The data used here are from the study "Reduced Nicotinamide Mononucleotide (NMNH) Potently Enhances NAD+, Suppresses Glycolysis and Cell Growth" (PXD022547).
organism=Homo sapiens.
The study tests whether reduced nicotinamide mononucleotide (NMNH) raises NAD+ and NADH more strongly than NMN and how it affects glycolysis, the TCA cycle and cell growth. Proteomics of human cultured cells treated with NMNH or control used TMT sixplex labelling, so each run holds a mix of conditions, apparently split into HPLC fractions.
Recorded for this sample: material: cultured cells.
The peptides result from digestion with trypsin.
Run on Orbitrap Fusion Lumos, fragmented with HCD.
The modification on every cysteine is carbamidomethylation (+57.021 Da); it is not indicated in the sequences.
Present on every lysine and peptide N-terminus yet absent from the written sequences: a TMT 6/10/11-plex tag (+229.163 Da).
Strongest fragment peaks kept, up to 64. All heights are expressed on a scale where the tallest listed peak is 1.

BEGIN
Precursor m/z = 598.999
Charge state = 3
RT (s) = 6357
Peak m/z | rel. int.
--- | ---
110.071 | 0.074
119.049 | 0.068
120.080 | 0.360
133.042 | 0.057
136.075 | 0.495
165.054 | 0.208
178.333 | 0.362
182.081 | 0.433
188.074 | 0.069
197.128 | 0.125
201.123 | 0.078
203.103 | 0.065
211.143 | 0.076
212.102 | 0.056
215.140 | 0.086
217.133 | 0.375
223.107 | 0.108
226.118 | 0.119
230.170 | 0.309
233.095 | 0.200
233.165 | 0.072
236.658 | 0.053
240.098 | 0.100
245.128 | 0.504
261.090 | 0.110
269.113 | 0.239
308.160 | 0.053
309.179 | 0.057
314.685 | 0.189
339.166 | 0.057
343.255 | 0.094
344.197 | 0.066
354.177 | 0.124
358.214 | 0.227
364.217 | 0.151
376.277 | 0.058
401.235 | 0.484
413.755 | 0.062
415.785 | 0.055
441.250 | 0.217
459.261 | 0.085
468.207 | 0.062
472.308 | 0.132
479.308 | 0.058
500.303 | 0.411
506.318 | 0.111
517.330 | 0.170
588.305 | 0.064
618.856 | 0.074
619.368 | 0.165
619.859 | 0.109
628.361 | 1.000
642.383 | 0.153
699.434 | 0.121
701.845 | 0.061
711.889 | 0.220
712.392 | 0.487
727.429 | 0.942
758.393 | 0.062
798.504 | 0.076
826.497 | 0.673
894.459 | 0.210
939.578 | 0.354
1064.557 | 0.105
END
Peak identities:
  628.361 b4
  727.429 b5
  826.497 b6
  245.128 PF internal
  136.075 imm. Y
  401.235 b2
  182.081 y1
  500.303 b3
  217.133 PF-CO internal
  120.080 imm. F
  939.578 b7
  230.170 cleaved tag
  269.113 y2
  358.214 IPF internal
  472.308 a3
  197.128 LT-H2O internal
  699.434 a5
  215.140 LT internal
  459.261 PFLT internal
  211.143 IP internal
  798.504 a6
  588.305 PFLTE internal
Interpretation: GNVQVVIPFLTESY [near certain, 99%]
Modified residues: only the fixed ones
Formula: C81[13C]4H132N17[15N]O24
Theoretical neutral mass: 1793.9766 Da
Matched intensity: 60%
Bond coverage: 8 of 13
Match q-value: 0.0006
Taxon: Homo sapiens
Precursor neutral mass: 1793.975 Da
Residues the ladder does not order: G1-N2, P8-E12